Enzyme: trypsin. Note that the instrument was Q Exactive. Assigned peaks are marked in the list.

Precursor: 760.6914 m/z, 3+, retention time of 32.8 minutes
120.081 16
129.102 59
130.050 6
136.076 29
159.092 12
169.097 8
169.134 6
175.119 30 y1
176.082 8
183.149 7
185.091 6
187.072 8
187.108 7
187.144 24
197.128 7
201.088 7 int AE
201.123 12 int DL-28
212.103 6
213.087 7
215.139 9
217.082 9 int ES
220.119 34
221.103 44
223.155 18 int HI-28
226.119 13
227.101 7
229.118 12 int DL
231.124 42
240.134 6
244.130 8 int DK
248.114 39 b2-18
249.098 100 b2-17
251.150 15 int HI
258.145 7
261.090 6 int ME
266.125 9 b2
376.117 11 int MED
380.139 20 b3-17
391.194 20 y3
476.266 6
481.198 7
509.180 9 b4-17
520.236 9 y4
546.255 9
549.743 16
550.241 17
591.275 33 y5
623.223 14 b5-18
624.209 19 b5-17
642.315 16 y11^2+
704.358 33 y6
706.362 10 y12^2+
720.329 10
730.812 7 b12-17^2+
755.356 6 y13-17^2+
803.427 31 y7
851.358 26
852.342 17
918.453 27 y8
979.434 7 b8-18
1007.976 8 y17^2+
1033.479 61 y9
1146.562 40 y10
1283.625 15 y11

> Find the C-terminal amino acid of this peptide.
R, that is, arginine.

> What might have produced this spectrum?
QHMEDLDKHIDDVIAESER (0.99)